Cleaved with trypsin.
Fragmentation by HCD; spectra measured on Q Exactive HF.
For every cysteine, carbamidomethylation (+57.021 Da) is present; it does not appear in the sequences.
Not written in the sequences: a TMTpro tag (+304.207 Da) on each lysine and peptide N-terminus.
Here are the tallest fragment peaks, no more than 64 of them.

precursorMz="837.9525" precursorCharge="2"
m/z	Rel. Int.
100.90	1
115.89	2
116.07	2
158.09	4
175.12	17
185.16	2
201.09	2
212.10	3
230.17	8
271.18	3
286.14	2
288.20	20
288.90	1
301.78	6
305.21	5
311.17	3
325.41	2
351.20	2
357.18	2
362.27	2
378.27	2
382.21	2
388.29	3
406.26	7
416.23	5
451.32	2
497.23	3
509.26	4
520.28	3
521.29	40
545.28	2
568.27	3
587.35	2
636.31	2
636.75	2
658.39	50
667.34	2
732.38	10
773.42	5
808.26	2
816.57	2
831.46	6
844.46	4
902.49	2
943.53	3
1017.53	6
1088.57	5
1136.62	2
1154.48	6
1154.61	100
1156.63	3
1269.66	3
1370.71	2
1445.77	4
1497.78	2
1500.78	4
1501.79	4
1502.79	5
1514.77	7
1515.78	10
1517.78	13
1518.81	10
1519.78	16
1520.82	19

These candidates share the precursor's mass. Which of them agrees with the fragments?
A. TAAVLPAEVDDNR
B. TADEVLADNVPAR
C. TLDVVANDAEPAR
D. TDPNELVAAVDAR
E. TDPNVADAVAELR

Which one? E, TDPNVADAVAELR.

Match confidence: 0.99
Peak identities: y1-NH3 158.09, y1 175.12, internal AE 201.09, internal PN 212.10, y2-NH3 271.18, internal VAD 286.14, y2 288.20, cleaved tag 305.21, internal PNV 311.17, internal VADA 357.18, a1 378.27, internal PNVA 382.21, b1 406.26, internal PNVAD 497.23, y10-H2O 2+ 520.28, b2 521.29, internal PNVADA 568.27, y5 587.35, y6 658.39, b4 732.38, y7 773.42, b5 831.46, y8 844.46, b6 902.49, y9 943.53, b7 1017.53, b8 1088.57, y11-H2O 1136.62, y11 1154.61, y12 1269.66, b12 1500.78, b12 iso1 1501.79, b12 iso2 1502.79